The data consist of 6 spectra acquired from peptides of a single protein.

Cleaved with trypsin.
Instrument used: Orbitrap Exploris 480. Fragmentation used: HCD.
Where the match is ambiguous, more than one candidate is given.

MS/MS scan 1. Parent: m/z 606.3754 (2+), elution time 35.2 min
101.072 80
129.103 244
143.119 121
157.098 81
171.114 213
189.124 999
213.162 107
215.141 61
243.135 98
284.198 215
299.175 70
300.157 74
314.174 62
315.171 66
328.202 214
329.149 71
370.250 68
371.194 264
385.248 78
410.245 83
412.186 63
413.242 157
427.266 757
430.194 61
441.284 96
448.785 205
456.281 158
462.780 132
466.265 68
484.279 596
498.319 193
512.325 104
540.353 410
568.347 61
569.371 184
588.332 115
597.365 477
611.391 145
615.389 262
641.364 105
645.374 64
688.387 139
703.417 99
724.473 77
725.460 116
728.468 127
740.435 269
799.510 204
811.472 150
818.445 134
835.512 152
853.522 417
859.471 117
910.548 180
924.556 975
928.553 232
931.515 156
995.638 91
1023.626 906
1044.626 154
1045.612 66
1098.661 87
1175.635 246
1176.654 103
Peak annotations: [(101.072, "imm. Q"), (143.119, "a2"), (171.114, "b2"), (189.124, "y2"), (213.162, "internal-VL"), (215.141, "internal-IE-CO"), (243.135, "internal-IE"), (284.198, "b3"), (299.175, "internal-QAV"), (300.157, "internal-GIE"), (314.174, "internal-IEA"), (328.202, "internal-KQA"), (370.250, "internal-IKQ"), (371.194, "internal-GIEA"), (385.248, "a4"), (413.242, "b4"), (427.266, "b8++"), (441.284, "internal-AIKQ"), (462.780, "b9++"), (466.265, "b5-H2O"), (484.279, "b5"), (569.371, "a6"), (597.365, "b6"), (615.389, "y6"), (725.460, "b7"), (728.468, "y7"), (799.510, "y8"), (835.512, "b8-H2O"), (853.522, "b8"), (910.548, "y9-H2O"), (924.556, "b9"), (928.553, "y9"), (1023.626, "b10"), (1098.661, "y11")]
Best hit: LGIEAIKQAVLG - 99%

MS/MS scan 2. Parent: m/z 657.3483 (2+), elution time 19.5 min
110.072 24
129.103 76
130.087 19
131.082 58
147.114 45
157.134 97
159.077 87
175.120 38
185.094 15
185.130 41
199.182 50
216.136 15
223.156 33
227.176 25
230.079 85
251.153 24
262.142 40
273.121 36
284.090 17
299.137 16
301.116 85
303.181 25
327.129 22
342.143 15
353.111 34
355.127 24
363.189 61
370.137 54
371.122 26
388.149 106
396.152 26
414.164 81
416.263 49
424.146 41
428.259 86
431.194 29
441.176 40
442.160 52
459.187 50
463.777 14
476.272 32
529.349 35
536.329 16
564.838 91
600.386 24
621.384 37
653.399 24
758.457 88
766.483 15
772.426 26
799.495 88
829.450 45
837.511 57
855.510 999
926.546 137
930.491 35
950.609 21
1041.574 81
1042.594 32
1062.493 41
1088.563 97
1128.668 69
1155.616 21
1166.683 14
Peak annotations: [(131.082, "a2"), (157.134, "internal-AI-CO"), (159.077, "b2"), (175.120, "y1"), (185.130, "internal-AI"), (199.182, "internal-IL-CO"), (227.176, "internal-IL"), (230.079, "internal-ND"), (273.121, "b3"), (301.116, "internal-AND"), (303.181, "y2"), (370.137, "b4-H2O"), (371.122, "b4-NH3"), (388.149, "b4"), (416.263, "y3"), (428.259, "y8++"), (431.194, "a5"), (441.176, "b5-H2O"), (442.160, "b5-NH3"), (459.187, "b5"), (463.777, "y9++"), (529.349, "y4"), (600.386, "y5"), (758.457, "y7"), (855.510, "y8"), (926.546, "y9"), (1041.574, "y10"), (1155.616, "y11")]
Best hit: SANDAPTGAILQR - 99%

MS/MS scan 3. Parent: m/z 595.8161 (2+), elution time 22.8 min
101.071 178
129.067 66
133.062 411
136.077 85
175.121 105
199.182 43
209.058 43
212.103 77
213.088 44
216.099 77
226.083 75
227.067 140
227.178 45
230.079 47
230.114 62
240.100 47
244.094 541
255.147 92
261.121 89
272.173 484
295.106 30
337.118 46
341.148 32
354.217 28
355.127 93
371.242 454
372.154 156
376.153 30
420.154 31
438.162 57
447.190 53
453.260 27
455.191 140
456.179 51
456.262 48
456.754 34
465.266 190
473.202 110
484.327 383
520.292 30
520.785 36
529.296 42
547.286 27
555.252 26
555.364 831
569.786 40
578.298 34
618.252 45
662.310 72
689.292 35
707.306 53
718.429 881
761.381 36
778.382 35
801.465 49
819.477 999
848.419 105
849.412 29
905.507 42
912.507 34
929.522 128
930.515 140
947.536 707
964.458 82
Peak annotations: [(101.071, "imm. Q"), (136.077, "imm. Y"), (175.121, "y1"), (212.103, "internal-QT-H2O"), (216.099, "a2"), (226.083, "b2-H2O"), (227.067, "b2-NH3"), (230.114, "internal-QT"), (244.094, "b2"), (255.147, "y2-NH3"), (272.173, "y2"), (354.217, "y3-NH3"), (355.127, "b3-NH3"), (371.242, "y3"), (372.154, "b3"), (455.191, "b4-H2O"), (456.179, "b4-NH3"), (465.266, "y8-H2O++"), (473.202, "b4"), (484.327, "y4"), (529.296, "y9-H2O++"), (555.364, "y5"), (618.252, "b5-H2O"), (689.292, "b6-H2O"), (707.306, "b6"), (718.429, "y6"), (801.465, "y7-H2O"), (819.477, "y7"), (929.522, "y8-H2O"), (930.515, "y8-NH3"), (947.536, "y8")]
Best hit: DQQTYAIVPR - 99%

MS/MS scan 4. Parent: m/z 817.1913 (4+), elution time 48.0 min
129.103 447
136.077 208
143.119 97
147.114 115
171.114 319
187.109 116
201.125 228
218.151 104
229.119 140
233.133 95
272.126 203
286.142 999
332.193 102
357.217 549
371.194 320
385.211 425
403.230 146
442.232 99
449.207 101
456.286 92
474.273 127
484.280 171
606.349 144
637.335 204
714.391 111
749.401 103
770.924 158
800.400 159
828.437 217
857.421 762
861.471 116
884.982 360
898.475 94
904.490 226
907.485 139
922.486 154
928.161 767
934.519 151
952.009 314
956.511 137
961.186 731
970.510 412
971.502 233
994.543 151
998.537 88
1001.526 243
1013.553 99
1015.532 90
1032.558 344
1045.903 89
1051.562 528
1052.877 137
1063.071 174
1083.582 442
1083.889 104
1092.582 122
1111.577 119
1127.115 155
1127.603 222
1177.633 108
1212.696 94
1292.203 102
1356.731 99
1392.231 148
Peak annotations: [(129.103, "y1-H2O"), (136.077, "imm. Y"), (143.119, "a2"), (147.114, "y1"), (171.114, "b2"), (201.125, "y2-NH3"), (218.151, "y2"), (229.119, "internal-DL"), (272.126, "internal-GDV"), (286.142, "b3"), (332.193, "y3"), (357.217, "a4"), (371.194, "internal-GDVV"), (385.211, "b4"), (403.230, "y4"), (456.286, "a5"), (474.273, "y5"), (484.280, "b5"), (606.349, "y11++"), (637.335, "y6"), (714.391, "y13++"), (749.401, "b14++"), (770.924, "y14++"), (800.400, "y7"), (828.437, "y15++"), (857.421, "y8"), (861.471, "y23+++"), (884.982, "y16++"), (904.490, "y24+++"), (928.161, "y25+++"), (934.519, "y17++"), (961.186, "y26+++"), (970.510, "y9"), (998.537, "y18++"), (1032.558, "y28+++"), (1051.562, "y29+++"), (1063.071, "y19++"), (1083.582, "y10"), (1127.115, "y20++"), (1177.633, "y21++")]
Best hit: IGDVVAEDLTKEQVIDLSEKLIGYYAANAK - 99%

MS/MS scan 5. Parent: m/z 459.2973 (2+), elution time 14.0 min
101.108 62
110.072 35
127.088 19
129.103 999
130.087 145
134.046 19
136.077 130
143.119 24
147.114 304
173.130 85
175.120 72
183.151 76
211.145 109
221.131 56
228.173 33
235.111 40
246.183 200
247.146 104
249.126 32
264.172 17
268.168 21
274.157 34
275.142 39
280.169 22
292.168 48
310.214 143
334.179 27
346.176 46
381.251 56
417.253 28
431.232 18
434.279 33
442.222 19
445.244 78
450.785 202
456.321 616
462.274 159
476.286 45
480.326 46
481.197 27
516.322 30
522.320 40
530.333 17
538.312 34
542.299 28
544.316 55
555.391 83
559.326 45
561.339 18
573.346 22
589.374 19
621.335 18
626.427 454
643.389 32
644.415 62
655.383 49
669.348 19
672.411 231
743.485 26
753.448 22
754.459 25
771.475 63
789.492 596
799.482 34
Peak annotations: [(101.108, "a1"), (129.103, "y1-H2O"), (130.087, "y1-NH3"), (136.077, "imm. Y"), (147.114, "y1"), (183.151, "internal-PI-CO"), (211.145, "internal-PI"), (228.173, "y2-H2O"), (235.111, "internal-YA"), (246.183, "y2"), (264.172, "a2"), (268.168, "internal-AVP"), (274.157, "b2-H2O"), (275.142, "b2-NH3"), (280.169, "b5++"), (292.168, "b2"), (310.214, "internal-VPI"), (334.179, "internal-YAV"), (346.176, "b3-NH3"), (381.251, "internal-AVPI"), (431.232, "internal-YAVP"), (434.279, "a4"), (445.244, "b4-NH3"), (450.785, "precursor-NH3++"), (456.321, "y4"), (462.274, "b4"), (542.299, "b5-NH3"), (555.391, "y5"), (559.326, "b5"), (626.427, "y6"), (644.415, "a6"), (655.383, "b6-NH3"), (672.411, "b6"), (743.485, "a7"), (754.459, "b7-NH3"), (771.475, "b7"), (789.492, "y7")]
Best hit: KYAVPIVK - 99%

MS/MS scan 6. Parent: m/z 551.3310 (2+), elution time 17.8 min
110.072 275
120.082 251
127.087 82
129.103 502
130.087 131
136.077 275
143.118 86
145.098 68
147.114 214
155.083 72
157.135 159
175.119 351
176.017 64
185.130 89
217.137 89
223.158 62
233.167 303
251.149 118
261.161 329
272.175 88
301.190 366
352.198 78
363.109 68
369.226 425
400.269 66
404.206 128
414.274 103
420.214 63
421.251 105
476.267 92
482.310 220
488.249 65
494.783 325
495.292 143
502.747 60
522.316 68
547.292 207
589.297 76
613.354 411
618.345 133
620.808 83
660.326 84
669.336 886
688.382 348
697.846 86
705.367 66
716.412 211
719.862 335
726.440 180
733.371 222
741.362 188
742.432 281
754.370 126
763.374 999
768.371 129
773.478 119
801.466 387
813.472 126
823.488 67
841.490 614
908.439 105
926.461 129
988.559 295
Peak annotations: [(120.082, "imm. F"), (129.103, "y1-H2O"), (130.087, "y1-NH3"), (147.114, "y1"), (233.167, "a2"), (261.161, "b2"), (301.190, "y3"), (414.274, "y4"), (421.251, "y8++"), (494.783, "y9++"), (688.382, "b6"), (742.432, "y7"), (801.466, "b7"), (823.488, "y8-H2O"), (841.490, "y8"), (988.559, "y9")]
Best hit: LFVGRDLPGK - 99%
Likely also present: GRNPQTNASIMLPPR, 3+, precursor 551.30. Ions: y1 175.119, y2 272.175, y3 369.226, y4 482.310, y5 613.354, y6 726.440, y7 813.472

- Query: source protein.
  Sulfite reductase, assimilatory-type (C3Y92_10065, A0A4V0YQU8, Solidesulfovibrio carbinolicus).

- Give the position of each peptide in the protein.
  SANDAPTGAILQR (2-14), DQQTYAIVPR (15-24), KYAVPIVK (44-51), LFVGRDLPGK (116-125), IGDVVAEDLTKEQVIDLSEKLIGYYAANAK (168-197), LGIEAIKQAVLG (209-220).

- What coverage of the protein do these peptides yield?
  83 of 220 amino acid residues (38%).